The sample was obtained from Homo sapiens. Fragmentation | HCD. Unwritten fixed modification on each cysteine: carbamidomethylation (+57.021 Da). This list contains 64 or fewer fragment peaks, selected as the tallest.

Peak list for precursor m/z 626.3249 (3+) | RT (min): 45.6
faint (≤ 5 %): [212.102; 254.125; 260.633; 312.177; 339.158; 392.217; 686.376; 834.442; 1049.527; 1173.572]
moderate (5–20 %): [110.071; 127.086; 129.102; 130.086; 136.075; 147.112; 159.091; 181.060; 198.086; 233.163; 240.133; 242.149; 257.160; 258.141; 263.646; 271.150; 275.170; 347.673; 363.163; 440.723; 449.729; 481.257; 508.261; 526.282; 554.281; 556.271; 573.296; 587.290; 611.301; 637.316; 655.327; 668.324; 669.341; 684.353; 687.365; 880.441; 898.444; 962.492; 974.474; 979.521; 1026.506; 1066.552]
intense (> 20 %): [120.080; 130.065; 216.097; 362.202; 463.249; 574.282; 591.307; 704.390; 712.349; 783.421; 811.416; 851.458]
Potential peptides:
1. RNPWTGVSQFLQTSQK	99%
Elemental formula: C83H129N25O25; Monoisotopic mass: 1875.9591 Da; Matched intensity: 83%; Source protein: Ethanolamine-phosphate cytidylyltransferase (PCYT2, Q99447); Location: 184-199; Observed mass: 1875.953 Da; Order not fixed by the main ion series: R1-N2, P3-W4
Explained peaks: b6 at 712.349 | y6 at 704.390 | y7 at 851.458 | b7 at 811.416 | y4 at 463.249 | a7 at 783.421 | imm. F at 120.080 | internal SQ at 216.097 | y5 at 591.307 | y5-NH3 at 574.282 | y3 at 362.202 | y1-H2O at 129.102 | b4 at 554.281 | b5 at 655.327 | b9 at 1026.506 | b2 at 271.150 | y5-H2O at 573.296 | b6-H2O²⁺ at 347.673 | y9 at 1066.552 | y1 at 147.112 | a4 at 526.282 | y2-NH3 at 258.141 | y8-NH3 at 962.492 | b8-H2O at 880.441 | y1-NH3 at 130.086 | b8 at 898.444 | imm. W at 159.091 | b5-H2O at 637.316 | a6 at 684.353 | y2 at 275.170 | b8-H2O²⁺ at 440.723 | internal LQ at 242.149 | b10²⁺ at 587.290 | y8 at 979.521 | b8²⁺ at 449.729 | y8-H2O²⁺ at 481.257 | internal SQF at 363.163 | y2-H2O at 257.160 | y6-NH3 at 687.365 | internal SQ-H2O at 198.086 | internal NP at 212.102 | b10 at 1173.572 | y9-NH3 at 1049.527 | y6-H2O at 686.376 | b2-NH3 at 254.125